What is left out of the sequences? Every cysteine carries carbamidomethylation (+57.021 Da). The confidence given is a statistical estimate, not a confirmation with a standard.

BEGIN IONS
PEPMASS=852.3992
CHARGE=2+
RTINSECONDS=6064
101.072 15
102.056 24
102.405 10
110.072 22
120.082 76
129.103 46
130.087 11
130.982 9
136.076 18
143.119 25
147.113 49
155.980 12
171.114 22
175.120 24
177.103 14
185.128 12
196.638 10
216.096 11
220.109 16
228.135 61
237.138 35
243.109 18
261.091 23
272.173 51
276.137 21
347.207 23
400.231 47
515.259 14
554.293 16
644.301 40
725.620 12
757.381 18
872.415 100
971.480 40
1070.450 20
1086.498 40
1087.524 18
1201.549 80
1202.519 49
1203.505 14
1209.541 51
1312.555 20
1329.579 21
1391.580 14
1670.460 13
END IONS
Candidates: {"VAGFQDDVDLEDQPR": "confident"}
Molecular formula: C72H110N20O28 | Organism: Homo sapiens | Neutral mass: 1702.784 Da
Peaks accounted for: 101.072 [immonium Q] | 102.056 [immonium E] | 120.082 [immonium F] | 143.119 [a2] | 171.114 [b2] | 175.120 [y1] | 228.135 [b3] | 272.173 [y2] | 276.137 [int. FQ] | 400.231 [y3] | 515.259 [y4] | 644.301 [y5] | 757.381 [y6] | 872.415 [y7] | 971.480 [y8] | 1201.549 [y10]

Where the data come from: Material from Homo sapiens was analysed. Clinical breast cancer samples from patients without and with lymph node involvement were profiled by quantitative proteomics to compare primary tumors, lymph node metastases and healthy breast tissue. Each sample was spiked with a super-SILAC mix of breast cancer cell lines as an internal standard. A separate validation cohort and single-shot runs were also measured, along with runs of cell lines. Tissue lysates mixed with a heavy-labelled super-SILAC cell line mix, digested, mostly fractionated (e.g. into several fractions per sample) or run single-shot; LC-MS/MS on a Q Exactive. Sample details: material: cell line. These are HCD spectra.